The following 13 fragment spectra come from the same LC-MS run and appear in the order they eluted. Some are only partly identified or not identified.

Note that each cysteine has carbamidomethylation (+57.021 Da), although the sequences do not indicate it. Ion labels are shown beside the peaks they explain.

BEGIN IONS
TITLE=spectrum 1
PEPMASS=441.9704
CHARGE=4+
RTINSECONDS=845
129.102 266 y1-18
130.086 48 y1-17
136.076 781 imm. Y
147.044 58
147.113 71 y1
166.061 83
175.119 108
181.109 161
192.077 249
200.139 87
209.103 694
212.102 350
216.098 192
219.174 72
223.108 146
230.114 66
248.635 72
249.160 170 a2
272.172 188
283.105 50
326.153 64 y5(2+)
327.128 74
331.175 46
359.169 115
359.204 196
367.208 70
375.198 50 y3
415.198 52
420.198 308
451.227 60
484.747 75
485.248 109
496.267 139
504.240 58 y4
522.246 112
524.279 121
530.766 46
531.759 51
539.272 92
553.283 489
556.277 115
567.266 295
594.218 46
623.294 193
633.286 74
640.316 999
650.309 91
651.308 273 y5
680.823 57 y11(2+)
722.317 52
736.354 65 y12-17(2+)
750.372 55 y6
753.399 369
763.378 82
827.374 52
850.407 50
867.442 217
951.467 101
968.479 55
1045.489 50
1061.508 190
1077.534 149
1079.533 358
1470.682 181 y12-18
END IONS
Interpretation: YLQETHDKVFENNK
P(correct): 90%
From protein: Carbonic anhydrase (cas2, C1L336)
Taxon: Sordaria macrospora
Residues the ladder does not order: Y1-Q3, E4-K8

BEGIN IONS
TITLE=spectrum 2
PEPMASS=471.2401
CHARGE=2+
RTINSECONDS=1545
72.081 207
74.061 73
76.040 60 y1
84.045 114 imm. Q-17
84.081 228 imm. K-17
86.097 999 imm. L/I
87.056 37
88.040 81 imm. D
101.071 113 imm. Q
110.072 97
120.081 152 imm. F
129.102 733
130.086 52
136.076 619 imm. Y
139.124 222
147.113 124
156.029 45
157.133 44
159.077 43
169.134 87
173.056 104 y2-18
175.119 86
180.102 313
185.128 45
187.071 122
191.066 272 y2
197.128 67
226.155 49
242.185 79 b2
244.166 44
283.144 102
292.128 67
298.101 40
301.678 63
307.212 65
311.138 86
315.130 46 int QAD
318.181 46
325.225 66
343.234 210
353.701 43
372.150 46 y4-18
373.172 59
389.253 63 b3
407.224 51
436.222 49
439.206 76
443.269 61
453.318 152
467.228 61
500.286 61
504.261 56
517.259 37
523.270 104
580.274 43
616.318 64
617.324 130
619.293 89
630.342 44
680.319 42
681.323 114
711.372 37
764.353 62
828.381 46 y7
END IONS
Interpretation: IKFYQADG
P(correct): 55%
Alternatives: another sequence or form (45%)

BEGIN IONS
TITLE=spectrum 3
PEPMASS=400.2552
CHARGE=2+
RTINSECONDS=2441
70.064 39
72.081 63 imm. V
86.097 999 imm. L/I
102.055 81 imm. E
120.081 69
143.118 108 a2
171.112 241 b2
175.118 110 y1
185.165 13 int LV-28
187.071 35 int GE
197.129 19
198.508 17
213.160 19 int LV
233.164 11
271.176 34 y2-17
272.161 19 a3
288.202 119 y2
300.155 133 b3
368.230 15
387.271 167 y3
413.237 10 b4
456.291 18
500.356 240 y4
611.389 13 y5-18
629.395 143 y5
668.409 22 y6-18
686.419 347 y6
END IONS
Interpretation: LGELVLR
P(correct): 99%
From protein: ABC transporter domain-containing protein (SMACR_04489, A0A8S8ZZH6)
Taxon: Sordaria macrospora
Residues the ladder does not order: none

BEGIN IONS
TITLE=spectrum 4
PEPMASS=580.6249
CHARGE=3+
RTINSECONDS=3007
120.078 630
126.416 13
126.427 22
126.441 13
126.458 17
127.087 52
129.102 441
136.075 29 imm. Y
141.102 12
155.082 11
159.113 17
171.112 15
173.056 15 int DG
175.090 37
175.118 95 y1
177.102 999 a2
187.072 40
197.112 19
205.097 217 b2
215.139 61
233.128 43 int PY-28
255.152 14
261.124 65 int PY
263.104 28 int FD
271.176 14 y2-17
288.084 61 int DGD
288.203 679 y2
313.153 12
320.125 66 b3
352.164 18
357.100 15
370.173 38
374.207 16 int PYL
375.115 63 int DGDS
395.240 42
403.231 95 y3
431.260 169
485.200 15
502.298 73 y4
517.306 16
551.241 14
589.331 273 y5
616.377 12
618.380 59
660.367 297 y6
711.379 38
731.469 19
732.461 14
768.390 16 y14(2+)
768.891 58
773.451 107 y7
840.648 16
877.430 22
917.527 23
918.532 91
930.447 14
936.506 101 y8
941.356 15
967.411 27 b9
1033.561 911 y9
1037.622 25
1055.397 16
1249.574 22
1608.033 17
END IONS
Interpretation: GFDGDSKPYLASVDLR
P(correct): 99%
From protein: Proteasome subunit beta (SMACR_00313, A0A8S9A878)
Taxon: Sordaria macrospora
Residues the ladder does not order: G1-F2, G4-K7

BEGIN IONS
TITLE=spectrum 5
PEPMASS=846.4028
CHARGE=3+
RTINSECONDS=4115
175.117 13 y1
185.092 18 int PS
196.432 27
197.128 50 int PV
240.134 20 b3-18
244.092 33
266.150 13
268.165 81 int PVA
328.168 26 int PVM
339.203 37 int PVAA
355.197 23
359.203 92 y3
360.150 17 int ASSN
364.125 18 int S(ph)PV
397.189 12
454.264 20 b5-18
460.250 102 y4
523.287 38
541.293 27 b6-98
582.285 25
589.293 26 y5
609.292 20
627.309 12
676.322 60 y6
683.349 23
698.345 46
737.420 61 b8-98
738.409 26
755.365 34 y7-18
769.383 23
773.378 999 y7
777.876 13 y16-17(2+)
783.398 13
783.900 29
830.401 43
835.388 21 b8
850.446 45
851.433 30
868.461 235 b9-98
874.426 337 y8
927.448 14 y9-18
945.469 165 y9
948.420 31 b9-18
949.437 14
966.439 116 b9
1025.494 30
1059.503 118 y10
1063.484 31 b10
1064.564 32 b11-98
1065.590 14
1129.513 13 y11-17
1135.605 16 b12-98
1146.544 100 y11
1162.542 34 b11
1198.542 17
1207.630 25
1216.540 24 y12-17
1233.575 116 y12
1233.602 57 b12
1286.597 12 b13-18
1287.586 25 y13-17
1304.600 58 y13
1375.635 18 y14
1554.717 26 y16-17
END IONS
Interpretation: VSATLS(ph)PVMPVAASSNATPSETPSR
P(correct): 70%
Alternatives: VS(ph)ATLSPVMPVAASSNATPSETPSR (10%); VSAT(ph)LSPVMPVAASSNATPSETPSR (10%)
From protein: BTB domain-containing protein (SMACR_07310, A0A8S8ZHR1)
Taxon: Sordaria macrospora

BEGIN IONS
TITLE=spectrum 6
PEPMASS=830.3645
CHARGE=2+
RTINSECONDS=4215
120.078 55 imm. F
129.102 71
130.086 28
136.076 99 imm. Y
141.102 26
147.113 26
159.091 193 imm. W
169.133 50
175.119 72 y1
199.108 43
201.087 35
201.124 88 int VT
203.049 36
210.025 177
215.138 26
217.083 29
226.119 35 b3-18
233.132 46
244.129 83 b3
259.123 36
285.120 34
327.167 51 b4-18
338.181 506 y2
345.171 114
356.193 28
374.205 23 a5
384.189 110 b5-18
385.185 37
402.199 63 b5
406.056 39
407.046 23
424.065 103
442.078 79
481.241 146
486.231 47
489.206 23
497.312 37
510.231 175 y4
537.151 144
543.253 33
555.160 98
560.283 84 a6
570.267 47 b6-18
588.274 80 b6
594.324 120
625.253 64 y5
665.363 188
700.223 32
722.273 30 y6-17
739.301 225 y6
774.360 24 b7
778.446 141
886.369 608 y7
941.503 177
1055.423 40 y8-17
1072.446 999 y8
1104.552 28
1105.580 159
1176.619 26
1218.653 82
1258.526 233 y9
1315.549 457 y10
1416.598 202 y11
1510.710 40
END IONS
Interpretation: SGVTGWWFNN(deam)GDYR
P(correct): 99%
From protein: Phosphoglycerate mutase family protein (SMACR_08675, A0A8S8ZLF3)
Taxon: Sordaria macrospora
Residues the ladder does not order: S1-V3, G11-D12

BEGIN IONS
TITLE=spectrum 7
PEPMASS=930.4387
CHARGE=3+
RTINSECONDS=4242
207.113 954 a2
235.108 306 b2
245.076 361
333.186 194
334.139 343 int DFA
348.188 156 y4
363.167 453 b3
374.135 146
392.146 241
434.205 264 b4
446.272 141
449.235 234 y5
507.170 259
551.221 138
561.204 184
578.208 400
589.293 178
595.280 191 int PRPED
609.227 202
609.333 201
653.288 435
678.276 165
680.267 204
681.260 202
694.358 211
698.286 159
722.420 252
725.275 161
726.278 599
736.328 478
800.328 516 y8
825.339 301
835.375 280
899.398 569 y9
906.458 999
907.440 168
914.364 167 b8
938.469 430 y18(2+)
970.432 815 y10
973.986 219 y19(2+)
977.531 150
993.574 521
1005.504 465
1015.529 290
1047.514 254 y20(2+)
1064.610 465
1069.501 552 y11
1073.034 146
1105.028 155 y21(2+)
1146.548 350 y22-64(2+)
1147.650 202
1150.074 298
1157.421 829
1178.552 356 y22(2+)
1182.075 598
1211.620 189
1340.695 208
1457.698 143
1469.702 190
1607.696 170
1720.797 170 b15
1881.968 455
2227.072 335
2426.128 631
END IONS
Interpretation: SFQAM(ox)DFAPRPEDVIVAVMGM(diox)TGSGK
P(correct): 60%
Alternatives: SFQAM(ox)DFAPRPEDVIVAVM(diox)GMTGSGK (25%)
From protein: G domain-containing protein (SMACR_06945, A0A8S8ZGE2)
Taxon: Sordaria macrospora

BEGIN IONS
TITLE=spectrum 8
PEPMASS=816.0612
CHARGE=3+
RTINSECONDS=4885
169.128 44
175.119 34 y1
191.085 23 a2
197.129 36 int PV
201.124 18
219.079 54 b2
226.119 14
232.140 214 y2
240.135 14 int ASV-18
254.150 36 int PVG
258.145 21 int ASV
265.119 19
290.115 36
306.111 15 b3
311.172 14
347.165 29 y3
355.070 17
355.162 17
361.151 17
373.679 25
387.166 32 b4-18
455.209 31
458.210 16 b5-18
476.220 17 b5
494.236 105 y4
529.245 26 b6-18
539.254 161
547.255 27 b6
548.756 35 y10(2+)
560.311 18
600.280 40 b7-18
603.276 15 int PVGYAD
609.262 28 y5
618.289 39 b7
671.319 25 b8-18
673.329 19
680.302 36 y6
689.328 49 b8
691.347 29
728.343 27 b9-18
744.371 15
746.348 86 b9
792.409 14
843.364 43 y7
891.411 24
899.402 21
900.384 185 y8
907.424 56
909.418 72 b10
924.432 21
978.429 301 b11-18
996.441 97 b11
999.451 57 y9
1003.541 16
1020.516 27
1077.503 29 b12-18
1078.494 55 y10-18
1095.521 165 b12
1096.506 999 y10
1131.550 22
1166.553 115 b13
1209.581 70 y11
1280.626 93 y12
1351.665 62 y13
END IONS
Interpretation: M(ox)ASVAAAAGYSVAALPVGYADFN(deam)GR
P(correct): 99%
From protein: Amidase domain-containing protein (SMACR_07005, A0A8S8ZT19)
Taxon: Sordaria macrospora
Residues the ladder does not order: M1-A2, V4-A5

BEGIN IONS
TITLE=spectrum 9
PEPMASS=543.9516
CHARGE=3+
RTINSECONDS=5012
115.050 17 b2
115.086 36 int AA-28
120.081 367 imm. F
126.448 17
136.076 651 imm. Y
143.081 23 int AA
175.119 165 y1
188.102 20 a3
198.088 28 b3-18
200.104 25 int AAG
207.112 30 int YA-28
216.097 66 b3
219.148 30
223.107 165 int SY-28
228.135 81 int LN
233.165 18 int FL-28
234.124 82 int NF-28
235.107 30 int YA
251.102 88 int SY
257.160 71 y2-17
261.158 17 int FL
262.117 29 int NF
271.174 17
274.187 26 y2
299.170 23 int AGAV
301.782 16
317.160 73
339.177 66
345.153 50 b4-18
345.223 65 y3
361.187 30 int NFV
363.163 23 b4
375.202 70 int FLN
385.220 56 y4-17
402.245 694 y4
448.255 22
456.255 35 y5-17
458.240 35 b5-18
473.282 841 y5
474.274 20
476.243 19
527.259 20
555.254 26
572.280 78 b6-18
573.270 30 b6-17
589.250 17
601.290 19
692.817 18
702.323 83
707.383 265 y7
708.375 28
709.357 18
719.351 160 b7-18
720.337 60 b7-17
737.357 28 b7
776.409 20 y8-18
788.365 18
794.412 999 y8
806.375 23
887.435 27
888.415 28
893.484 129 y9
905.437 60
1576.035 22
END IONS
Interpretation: GGTFLNFVSYAAGAVR
P(correct): 99%
From protein: Transketolase (SMACR_04018, A0A8S8ZPE7)
Taxon: Sordaria macrospora
Residues the ladder does not order: L5-F7, Y10-A11

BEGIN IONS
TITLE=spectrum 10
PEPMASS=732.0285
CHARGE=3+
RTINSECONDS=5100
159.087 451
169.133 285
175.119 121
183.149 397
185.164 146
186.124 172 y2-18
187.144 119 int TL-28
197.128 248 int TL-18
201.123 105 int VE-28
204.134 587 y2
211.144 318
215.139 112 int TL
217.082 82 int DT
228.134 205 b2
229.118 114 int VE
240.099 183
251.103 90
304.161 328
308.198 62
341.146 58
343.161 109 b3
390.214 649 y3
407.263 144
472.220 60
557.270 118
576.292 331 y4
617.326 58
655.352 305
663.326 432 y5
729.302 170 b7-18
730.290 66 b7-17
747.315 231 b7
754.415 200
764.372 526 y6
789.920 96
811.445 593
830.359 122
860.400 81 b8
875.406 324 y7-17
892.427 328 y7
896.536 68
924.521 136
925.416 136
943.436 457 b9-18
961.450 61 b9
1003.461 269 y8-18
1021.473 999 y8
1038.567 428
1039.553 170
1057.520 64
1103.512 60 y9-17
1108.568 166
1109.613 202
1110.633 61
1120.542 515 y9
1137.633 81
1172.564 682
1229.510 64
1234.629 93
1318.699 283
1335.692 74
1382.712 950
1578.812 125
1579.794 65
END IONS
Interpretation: INDTSDTLTLVEQTSWWGK
P(correct): 99%
From protein: Fruit body lectin homologue (tap1, Q50IV4)
Taxon: Sordaria macrospora
Residues the ladder does not order: I1-N2, T4-T7, G18-K19

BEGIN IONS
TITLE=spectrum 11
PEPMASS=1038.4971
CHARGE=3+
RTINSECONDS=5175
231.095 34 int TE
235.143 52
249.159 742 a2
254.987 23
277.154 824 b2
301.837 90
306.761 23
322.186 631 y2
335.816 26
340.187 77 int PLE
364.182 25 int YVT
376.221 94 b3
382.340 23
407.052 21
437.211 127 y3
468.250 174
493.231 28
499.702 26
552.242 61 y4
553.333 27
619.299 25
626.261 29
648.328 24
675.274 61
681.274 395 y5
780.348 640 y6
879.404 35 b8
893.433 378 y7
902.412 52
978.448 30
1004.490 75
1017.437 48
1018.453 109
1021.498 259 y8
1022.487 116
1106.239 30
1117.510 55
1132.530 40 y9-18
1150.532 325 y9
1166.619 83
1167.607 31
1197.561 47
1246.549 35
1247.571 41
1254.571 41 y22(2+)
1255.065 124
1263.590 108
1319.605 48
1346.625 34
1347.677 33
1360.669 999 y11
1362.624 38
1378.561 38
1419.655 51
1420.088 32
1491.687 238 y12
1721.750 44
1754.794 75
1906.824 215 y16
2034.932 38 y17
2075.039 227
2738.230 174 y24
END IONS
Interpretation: IYVTEN(deam)GTSLKGENDMPLEQIVEDDFR
P(correct): 85%
Alternatives: IYVTENGTSLKGEN(deam)DMPLEQIVEDDFR (5%)
From protein: beta-glucosidase (SMACR_02293, A0A8S8ZHS7)
Taxon: Sordaria macrospora
Residues the ladder does not order: I1-Y2, T4-E5, N6-T8, S9-L10, G12-D15, P17-L18, F26-R27

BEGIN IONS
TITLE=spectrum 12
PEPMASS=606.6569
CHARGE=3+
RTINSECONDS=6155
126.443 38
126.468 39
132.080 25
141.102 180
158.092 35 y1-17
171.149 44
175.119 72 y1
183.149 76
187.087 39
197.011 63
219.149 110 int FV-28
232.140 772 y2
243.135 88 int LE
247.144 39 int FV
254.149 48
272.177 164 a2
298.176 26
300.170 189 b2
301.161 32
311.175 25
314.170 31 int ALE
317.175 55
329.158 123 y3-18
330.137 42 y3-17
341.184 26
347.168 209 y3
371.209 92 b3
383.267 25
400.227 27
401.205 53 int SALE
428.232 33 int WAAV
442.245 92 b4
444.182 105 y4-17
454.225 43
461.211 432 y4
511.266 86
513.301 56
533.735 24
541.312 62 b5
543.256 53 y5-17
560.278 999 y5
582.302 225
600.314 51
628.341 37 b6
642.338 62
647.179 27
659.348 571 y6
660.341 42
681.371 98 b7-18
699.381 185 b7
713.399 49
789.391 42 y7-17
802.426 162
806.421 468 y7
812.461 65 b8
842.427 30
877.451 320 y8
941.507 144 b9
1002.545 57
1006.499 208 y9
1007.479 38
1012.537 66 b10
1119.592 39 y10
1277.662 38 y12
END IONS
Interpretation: LWAAVSALEAFVVNN(deam)GR
P(correct): 99%
From protein: Ornithine carbamoyltransferase, mitochondrial (SMACR_02389, A0A8S8ZQK0)
Taxon: Sordaria macrospora
Residues the ladder does not order: L1-W2

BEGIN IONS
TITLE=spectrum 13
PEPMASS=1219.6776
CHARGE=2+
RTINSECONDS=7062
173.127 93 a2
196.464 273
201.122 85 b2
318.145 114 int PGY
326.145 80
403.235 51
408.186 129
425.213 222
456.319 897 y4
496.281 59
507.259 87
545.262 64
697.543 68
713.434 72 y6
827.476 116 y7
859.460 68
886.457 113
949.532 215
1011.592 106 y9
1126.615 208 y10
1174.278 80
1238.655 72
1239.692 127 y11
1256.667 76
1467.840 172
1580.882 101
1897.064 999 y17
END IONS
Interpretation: TVVNGAPGYINLLDALNAWPLVK
P(correct): 90%
From protein: MGS-like domain-containing protein (SMACR_05730, A0A8S8ZBR0)
Taxon: Sordaria macrospora
Residues the ladder does not order: T1-V2, V3-A6, P7-L12, A15-L16, A18-W19, P20-K23

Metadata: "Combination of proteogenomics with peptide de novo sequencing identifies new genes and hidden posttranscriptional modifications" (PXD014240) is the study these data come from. The sample material stems from Sordaria macrospora. Recorded for this sample: strain: R19027 (wild type); genotype: wild type; genome: PRJNA391581; material: mycelium; time: 7 days; medium: BMM liquid medium; method: trypsin digestion, pH 8. Peptides were generated by digestion with trypsin.